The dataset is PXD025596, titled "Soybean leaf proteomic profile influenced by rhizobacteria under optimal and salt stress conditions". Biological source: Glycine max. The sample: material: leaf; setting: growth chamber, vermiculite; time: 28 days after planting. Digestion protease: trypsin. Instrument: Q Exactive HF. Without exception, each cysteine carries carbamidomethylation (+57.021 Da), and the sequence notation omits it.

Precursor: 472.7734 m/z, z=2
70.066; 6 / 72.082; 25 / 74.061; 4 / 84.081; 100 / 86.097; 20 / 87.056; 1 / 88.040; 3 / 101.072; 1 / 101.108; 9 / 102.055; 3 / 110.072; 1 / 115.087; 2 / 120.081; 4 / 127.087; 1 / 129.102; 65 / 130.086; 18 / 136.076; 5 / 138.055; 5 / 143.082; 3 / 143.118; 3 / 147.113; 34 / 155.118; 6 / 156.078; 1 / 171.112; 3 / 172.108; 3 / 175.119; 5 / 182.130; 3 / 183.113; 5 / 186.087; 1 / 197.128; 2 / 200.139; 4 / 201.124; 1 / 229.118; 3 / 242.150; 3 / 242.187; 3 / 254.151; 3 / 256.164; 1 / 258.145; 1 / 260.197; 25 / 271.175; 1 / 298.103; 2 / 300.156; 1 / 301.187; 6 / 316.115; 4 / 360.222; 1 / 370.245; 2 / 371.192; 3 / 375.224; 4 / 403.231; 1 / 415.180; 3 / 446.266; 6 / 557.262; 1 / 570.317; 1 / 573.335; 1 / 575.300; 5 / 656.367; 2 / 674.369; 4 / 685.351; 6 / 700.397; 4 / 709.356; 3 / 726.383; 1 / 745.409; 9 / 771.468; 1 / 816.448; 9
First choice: KAAVEADLK (secure, 99%)
Modified residues: none
Formula: C41H73N11O14
Precursor mass error: -1.7 ppm
Bond coverage: 8 of 8
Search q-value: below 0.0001
Observed mass: 943.532 Da
Fragment ions: {"147.113": "y1", "260.197": "y2", "375.224": "y3", "446.266": "y4", "575.300": "y5", "674.369": "y6", "745.409": "y7", "816.448": "y8", "200.139": "b2", "271.175": "b3", "370.245": "b4", "570.317": "b6", "685.351": "b7", "129.102": "y1-H2O", "130.086": "y1-NH3", "242.187": "y2-H2O", "656.367": "y6-H2O", "182.130": "b2-H2O", "183.113": "b2-NH3", "254.151": "b3-NH3", "101.108": "a1", "115.087": "AA-CO internal", "143.082": "AA internal", "143.118": "AV-CO internal", "171.112": "AV internal", "201.124": "VE-CO internal", "229.118": "VE internal", "242.150": "AAV internal", "298.103": "EAD-H2O internal", "300.156": "AVE internal", "316.115": "EAD internal", "371.192": "AAVE internal", "415.180": "VEAD internal", "72.082": "imm. V", "84.081": "imm. K-NH3", "86.097": "imm. L/I", "88.040": "imm. D", "102.055": "imm. E"}